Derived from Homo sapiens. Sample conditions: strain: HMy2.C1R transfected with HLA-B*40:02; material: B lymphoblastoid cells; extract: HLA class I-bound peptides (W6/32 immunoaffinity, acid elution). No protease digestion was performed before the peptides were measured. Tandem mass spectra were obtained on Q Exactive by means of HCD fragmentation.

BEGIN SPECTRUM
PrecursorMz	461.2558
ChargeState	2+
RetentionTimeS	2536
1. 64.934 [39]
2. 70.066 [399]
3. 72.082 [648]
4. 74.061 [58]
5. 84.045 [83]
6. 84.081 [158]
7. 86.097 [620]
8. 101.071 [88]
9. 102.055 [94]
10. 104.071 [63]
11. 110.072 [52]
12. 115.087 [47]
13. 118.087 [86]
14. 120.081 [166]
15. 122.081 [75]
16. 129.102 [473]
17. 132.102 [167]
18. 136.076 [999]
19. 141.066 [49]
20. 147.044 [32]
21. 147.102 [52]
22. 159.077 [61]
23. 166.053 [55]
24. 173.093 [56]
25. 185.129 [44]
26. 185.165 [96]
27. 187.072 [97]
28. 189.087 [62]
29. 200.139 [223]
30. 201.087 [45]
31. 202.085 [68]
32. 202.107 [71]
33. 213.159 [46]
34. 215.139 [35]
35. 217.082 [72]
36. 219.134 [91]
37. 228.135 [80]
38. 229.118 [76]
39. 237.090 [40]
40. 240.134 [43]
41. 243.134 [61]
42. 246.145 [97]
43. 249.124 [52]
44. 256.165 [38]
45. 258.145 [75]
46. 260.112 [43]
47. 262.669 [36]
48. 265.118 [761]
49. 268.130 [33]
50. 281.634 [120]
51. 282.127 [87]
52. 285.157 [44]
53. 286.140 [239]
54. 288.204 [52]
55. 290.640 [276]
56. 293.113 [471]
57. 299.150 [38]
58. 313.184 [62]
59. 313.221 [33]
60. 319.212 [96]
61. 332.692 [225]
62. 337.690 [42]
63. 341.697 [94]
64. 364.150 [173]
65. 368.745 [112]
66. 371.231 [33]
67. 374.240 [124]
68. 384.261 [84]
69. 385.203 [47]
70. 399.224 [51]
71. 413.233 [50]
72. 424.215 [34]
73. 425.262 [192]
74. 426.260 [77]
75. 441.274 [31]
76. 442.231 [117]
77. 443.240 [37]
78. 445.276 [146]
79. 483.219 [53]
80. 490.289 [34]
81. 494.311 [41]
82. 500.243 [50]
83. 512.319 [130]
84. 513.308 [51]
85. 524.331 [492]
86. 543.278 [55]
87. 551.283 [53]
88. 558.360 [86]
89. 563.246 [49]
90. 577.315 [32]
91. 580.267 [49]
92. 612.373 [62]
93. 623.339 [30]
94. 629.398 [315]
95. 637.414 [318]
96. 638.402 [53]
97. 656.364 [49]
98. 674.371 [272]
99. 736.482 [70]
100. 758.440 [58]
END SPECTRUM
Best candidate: YEALAKQV
Confidence: 99%
Modified residues: none; Chemical formula: C42H68N10O13; Monoisotopic mass: 920.4967 Da; Share of listed intensity explained: 43%; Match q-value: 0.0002; Protein match: Death-associated protein kinase 3 (DAPK3, O43293); Organism: Homo sapiens
Ions assigned: 72.082 is V immonium | 84.045 is E-H2O immonium | 84.081 is K-NH3 immonium | 86.097 is L/I immonium | 101.071 is Q immonium | 102.055 is E immonium | 118.087 is y(1) | 136.076 is Y immonium | 228.135 is y(2)-H2O | 229.118 is y(2)-NH3 | 246.145 is y(2) | 256.165 is ALA internal | 265.118 is a(2) | 293.113 is b(2) | 313.221 is LAK internal | 364.150 is b(3) | 374.240 is y(3) | 384.261 is ALAK internal | 445.276 is y(4) | 558.360 is y(5) | 612.373 is y(6)-NH3 | 629.398 is y(6) | 758.440 is y(7)
Another precursor seems to contribute: ADVLVHRL, charge 2, m/z 461.78; its peaks: 132.102 is y(1) | 187.072 is b(2) | 286.140 is b(3) | 288.204 is y(2) | 399.224 is b(4) | 425.262 is y(3) | 524.331 is y(4) | 637.414 is y(5) | 736.482 is y(6)